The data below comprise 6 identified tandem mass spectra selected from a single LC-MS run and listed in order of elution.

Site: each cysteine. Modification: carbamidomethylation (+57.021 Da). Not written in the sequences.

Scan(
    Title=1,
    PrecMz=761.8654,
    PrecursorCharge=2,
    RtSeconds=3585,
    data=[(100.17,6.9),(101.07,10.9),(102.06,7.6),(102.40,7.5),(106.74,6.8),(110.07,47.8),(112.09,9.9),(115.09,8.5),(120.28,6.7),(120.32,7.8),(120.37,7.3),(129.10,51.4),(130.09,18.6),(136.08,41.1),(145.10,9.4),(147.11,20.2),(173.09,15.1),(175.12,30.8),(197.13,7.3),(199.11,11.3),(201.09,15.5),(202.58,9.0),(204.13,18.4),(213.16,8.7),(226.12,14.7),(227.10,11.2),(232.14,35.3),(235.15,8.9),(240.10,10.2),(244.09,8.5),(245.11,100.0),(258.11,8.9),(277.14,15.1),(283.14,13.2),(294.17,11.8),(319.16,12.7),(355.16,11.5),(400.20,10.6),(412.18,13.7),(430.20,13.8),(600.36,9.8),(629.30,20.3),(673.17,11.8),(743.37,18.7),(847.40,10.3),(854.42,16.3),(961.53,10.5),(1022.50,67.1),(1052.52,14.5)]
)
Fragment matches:
- 175.12: y1+
- 232.14: y2+
- 629.30: y6+
- 854.42: y9+
- 1022.50: y11+
- 173.09: b2+
- 430.20: b5+
- 412.18: b5-H2O+
- 145.10: a2+
- 226.12: int PAG
- 240.10: int AEG-H2O
- 258.11: int AEG
- 283.14: int PQG
- 101.07: imm(Q)
- 102.06: imm(E)
- 112.09: imm(R-NH3)
Call: TAEGAAPAGPAPQGN[Deamidated]GR (fairly confident)
Bonds covered: 7 of 16
Source protein: Alpha/beta hydrolase family protein (L490_3806, A0ABR4RAW5)
Residues: 65-81
Taxon: Bordetella bronchiseptica

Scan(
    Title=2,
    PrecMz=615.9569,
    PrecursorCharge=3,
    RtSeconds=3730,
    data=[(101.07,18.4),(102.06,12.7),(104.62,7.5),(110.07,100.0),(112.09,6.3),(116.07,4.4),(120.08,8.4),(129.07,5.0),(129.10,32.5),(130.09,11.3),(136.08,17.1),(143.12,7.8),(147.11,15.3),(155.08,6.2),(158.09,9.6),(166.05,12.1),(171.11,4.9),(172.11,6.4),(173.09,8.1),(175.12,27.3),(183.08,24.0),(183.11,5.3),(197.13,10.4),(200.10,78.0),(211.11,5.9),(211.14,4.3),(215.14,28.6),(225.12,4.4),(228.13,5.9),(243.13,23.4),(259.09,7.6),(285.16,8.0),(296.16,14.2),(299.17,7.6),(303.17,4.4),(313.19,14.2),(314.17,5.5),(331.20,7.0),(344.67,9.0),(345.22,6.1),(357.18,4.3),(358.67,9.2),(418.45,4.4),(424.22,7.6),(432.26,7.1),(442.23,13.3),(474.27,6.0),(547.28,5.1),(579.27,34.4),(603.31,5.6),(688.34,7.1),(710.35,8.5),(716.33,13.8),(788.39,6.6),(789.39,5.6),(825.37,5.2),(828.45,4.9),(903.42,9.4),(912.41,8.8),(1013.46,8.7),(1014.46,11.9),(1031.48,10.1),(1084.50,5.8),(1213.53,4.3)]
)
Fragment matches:
- 175.12: y1+
- 345.22: y3+
- 474.27: y4+
- 603.31: y5+
- 788.39: y7+
- 903.42: y8+
- 1031.48: y9+
- 579.27: b5+
- 716.33: b6+
- 358.67: b6++
- 158.09: y1-NH3+
- 1014.46: y9-NH3+
- 688.34: a6+
- 101.07: imm(Q)
- 102.06: imm(E)
- 110.07: imm(H)
- 112.09: imm(R-NH3)
- 136.08: imm(Y)
Call: RAYMGHVQDNAEEAVR (confident)
Bonds covered: 9 of 15
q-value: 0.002
Source protein: Hydantoinase B/oxoprolinase (L490_2794, A0ABR4RJK1)
Residues: 900-915
Taxon: Bordetella bronchiseptica

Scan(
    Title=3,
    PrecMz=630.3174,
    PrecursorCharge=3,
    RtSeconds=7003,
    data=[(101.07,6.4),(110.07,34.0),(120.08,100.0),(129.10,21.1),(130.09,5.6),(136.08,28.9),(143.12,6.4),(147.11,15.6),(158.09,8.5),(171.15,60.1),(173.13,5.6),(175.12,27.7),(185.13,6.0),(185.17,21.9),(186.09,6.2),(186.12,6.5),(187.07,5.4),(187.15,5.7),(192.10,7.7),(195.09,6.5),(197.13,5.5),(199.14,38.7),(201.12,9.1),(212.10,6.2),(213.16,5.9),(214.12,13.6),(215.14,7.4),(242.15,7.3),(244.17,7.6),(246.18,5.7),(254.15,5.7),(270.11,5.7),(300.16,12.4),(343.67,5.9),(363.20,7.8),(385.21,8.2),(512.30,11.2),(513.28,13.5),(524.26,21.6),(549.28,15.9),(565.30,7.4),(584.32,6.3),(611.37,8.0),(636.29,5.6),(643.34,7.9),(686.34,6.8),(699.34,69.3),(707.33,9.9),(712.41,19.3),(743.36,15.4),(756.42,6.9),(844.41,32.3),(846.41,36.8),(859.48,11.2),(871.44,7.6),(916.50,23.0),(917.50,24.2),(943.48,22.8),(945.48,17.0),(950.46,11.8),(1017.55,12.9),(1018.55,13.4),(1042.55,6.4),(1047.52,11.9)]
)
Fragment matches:
- 175.12: y1+
- 363.20: y3+
- 549.28: y4+
- 686.34: y5+
- 343.67: y5++
- 743.36: y6+
- 844.41: y7+
- 943.48: y8+
- 1042.55: y9+
- 513.28: b5+
- 584.32: b6+
- 699.34: b7+
- 846.41: b8+
- 945.48: b9+
- 158.09: y1-NH3+
- 171.15: int VV-CO
- 173.13: int VT-CO
- 187.07: int AD
- 195.09: int GH
- 199.14: int VV
- 201.12: int VT
- 110.07: imm(H)
- 120.08: imm(F)
Call: RSTPAADFVVTGHWSTR as its M+1 isotope (confident)
Bonds covered: 11 of 16
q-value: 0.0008
Source protein: Phosphoserine aminotransferase (serC, Q7WGU2)
Residues: 92-108
Taxon: Bordetella bronchiseptica

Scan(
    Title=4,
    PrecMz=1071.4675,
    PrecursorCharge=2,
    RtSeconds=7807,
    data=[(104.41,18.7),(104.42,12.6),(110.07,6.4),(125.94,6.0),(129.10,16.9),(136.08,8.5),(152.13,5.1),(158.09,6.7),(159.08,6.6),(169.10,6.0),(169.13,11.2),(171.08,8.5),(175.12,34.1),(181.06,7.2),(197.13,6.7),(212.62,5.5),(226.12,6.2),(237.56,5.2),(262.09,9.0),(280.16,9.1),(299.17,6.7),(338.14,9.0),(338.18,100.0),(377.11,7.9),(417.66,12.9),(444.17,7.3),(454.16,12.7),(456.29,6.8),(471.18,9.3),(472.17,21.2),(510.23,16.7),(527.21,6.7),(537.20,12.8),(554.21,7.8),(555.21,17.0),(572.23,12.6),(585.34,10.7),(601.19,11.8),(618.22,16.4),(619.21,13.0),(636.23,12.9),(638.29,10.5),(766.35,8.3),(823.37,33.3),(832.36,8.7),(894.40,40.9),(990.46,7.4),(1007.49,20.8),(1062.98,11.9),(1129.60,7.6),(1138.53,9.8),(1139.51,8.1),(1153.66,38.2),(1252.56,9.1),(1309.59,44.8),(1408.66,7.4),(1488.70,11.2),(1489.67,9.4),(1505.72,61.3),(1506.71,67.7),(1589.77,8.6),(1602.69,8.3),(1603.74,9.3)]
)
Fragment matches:
- 175.12: y1+
- 338.18: y2+
- 510.23: y4+
- 638.29: y5+
- 766.35: y6+
- 823.37: y7+
- 894.40: y8+
- 1007.49: y9+
- 1138.53: y10+
- 1252.56: y11+
- 1309.59: y12+
- 1408.66: y13+
- 1505.72: y14+
- 159.08: b2+
- 636.23: b6+
- 832.36: b8+
- 158.09: y1-NH3+
- 990.46: y9-NH3+
- 1488.70: y14-NH3+
- 471.18: b5-H2O+
- 472.17: b5-NH3+
- 572.23: b6-CH4SO+
- 618.22: b6-H2O+
- 619.21: b6-NH3+
- 169.13: int PV-CO
- 197.13: int PV
- 262.09: int NM[Oxidation]
- 377.11: int DNM[Oxidation]
- 136.08: imm(Y)
- 1506.71: y14+ isotope
Call: TGTDNM[Oxidation]PVGNMLAGQQGDYR as its M+1 isotope (confident)
Bonds covered: 14 of 19
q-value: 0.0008
Source protein: Cell division protein FtsZ (ftsZ, A0ABR4RDJ6)
Residues: 334-353
Taxon: Bordetella bronchiseptica

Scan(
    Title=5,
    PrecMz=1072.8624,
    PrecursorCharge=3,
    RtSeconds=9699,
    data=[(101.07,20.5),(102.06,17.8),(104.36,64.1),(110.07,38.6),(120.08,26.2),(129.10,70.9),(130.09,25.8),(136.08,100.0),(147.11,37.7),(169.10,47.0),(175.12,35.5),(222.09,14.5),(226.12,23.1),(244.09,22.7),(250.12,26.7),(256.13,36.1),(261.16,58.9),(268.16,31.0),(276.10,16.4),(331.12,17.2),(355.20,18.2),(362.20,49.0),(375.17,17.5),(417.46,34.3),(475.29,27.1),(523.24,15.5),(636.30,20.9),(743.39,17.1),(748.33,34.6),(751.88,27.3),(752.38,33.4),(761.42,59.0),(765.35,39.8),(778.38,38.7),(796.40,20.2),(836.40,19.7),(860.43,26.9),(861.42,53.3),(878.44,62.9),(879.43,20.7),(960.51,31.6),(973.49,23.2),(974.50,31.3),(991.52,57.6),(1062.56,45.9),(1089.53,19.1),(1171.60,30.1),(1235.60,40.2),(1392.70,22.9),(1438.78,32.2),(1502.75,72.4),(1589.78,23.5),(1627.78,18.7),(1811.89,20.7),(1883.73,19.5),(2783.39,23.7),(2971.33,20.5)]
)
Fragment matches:
- 147.11: y1+
- 261.16: y2+
- 362.20: y3+
- 475.29: y4+
- 761.42: y7+
- 960.51: y9+
- 1235.60: y11+
- 1502.75: y14+
- 751.88: y14++
- 1589.78: y15+
- 523.24: b4+
- 636.30: b5+
- 765.35: b6+
- 878.44: b7+
- 991.52: b8+
- 1062.56: b9+
- 1392.70: b12+
- 778.38: b13++
- 129.10: y1-H2O+
- 130.09: y1-NH3+
- 743.39: y7-H2O+
- 1171.60: y11-CH4SO+
- 748.33: b6-NH3+
- 860.43: b7-H2O+
- 861.42: b7-NH3+
- 973.49: b8-H2O+
- 974.50: b8-NH3+
- 101.07: a1+
- 169.10: int PA
- 244.09: int EN
- 256.13: int ASP
- 268.16: int PAV
- 276.10: int M[Oxidation]Q
- 331.12: int SEN
- 355.20: int SPAV
- 375.17: int VM[Oxidation]Q
- 102.06: imm(E)
- 110.07: imm(H)
- 136.08: imm(Y)
- 752.38: y14++ isotope
Call: QEQHIELIASENYASPAVM[Oxidation]QAQGTQLTNK as its M+1 isotope (confident)
Bonds covered: 17 of 28
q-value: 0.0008
Source protein: Serine hydroxymethyltransferase 2 (glyA2, Q7WFD2)
Residues: 26-54
Taxon: Bordetella bronchiseptica

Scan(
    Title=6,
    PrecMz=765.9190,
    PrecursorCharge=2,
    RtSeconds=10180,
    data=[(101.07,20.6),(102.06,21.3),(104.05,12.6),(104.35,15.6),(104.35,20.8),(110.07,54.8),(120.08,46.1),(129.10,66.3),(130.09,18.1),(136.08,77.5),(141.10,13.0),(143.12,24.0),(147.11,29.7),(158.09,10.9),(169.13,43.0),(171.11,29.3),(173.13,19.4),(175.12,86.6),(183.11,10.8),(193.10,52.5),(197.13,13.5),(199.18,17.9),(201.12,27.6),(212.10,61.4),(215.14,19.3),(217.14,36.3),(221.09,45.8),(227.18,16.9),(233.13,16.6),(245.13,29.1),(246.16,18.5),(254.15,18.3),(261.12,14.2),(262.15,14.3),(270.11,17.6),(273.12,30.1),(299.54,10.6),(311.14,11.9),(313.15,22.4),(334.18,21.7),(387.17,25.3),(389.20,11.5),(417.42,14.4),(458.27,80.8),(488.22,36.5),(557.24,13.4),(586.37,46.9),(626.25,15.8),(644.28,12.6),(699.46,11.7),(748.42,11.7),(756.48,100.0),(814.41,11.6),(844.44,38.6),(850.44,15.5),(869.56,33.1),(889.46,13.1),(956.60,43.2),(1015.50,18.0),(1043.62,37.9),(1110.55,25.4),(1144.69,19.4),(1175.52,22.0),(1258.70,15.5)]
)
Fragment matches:
- 175.12: y1+
- 262.15: y2+
- 458.27: y4+
- 586.37: y5+
- 699.46: y6+
- 756.48: y7+
- 869.56: y8+
- 956.60: y9+
- 1043.62: y10+
- 1258.70: y12+
- 273.12: b2+
- 387.17: b3+
- 488.22: b4+
- 158.09: y1-NH3+
- 557.24: b5-H2O+
- 245.13: a2+
- 313.15: int PNT
- 389.20: int TSSI
- 120.08: imm(F)
Call: [Formyl]-FPNTSSIGIKPVSR (fairly confident)
Bonds covered: 11 of 13
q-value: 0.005
Source protein: Isocitrate dehydrogenase [NADP] (icd, A0ABR4RLH2)
Residues: 192-205
Taxon: Bordetella bronchiseptica

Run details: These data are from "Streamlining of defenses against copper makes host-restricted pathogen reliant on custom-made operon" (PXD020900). The sample was taken from Bordetella bronchiseptica. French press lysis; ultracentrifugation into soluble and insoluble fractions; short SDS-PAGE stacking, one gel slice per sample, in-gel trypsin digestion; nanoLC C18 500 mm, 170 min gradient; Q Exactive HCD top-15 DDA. The sample: material: cells; medium: Stainer-Scholte medium. Digestion protease: trypsin. For these measurements the instrument was Q Exactive.